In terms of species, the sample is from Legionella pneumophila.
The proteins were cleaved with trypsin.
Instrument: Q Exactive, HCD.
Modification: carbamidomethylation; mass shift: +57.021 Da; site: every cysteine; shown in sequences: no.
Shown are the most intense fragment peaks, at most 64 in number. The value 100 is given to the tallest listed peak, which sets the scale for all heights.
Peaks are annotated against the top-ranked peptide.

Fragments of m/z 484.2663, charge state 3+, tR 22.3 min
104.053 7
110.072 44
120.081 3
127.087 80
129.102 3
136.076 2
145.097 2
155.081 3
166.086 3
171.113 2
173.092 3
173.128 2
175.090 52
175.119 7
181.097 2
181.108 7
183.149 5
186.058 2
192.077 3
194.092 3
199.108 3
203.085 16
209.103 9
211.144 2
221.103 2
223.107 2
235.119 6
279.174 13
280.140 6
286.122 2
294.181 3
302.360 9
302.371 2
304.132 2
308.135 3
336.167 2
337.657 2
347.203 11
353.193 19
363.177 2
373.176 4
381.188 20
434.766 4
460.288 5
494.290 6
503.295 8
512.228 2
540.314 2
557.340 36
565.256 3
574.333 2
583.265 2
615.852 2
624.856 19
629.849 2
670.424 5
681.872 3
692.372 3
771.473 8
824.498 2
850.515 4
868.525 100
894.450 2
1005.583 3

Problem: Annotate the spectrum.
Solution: 104.053 Imm-M, 110.072 Imm-H, 145.097 TA-CO internal, 155.081 TA-H2O internal, 171.113 PT-CO internal, 173.092 TA internal, 175.090 a2, 175.119 y1, 181.097 PT-H2O internal, 181.108 AH-CO internal, 183.149 LP-CO internal, 199.108 PT internal, 203.085 b2, 209.103 AH internal, 211.144 LP internal, 235.119 HP internal, 279.174 y5++, 280.140 AAH internal, 286.122 b3-H2O, 304.132 b3, 336.167 HPT internal, 347.203 y3, 381.188 TAAH internal, 434.766 y8++, 460.288 y4, 494.290 y9-H2O++, 503.295 y9++, 540.314 y5-NH3, 557.340 y5, 565.256 b6-H2O, 574.333 y11++, 583.265 b6, 615.852 y12-H2O++, 624.856 y12++, 670.424 y6, 771.473 y7, 850.515 y8-H2O, 868.525 y8, 894.450 b9, 1005.583 y9

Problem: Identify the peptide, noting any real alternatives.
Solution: {"AMTAAHPTLPIATR": "firm, 99%"}

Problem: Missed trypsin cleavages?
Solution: Zero.

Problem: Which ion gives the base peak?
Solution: Ion: y8. m/z: 868.525. Corresponds to the last 8 residues (PTLPIATR), charge 1+.